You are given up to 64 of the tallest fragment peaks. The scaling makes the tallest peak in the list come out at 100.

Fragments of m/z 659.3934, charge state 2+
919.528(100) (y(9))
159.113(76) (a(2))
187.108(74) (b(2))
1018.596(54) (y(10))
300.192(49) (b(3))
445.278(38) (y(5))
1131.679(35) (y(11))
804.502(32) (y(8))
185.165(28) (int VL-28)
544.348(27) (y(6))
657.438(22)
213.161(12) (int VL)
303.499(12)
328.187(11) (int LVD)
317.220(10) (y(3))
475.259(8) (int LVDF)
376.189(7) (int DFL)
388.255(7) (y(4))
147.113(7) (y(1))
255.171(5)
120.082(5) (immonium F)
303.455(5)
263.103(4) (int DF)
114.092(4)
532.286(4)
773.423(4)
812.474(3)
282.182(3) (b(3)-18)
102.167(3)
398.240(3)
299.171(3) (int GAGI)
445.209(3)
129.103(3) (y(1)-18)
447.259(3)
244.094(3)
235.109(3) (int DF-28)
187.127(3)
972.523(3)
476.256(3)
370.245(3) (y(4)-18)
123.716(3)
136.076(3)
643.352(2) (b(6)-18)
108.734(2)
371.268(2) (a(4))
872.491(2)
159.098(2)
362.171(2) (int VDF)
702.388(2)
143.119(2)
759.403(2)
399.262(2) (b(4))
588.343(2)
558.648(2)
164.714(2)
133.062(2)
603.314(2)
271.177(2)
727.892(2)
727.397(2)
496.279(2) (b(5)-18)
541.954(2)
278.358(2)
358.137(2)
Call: SVLVDFLVGAGIK
Conf.: confident
Could also be: none
Mods: none; Theoretical neutral mass: 1316.7704 Da; Precursor mass error: +1.4 ppm; Explained intensity: 83%; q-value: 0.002; Protein match: Inositol-3-phosphate synthase (Inos, O97477); Precursor neutral mass: 1316.772 Da

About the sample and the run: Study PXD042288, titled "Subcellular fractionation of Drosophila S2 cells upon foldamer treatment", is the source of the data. The analysed material came from Drosophila melanogaster. Protease for the digest: trypsin. Instrument: Q Exactive HF, HCD.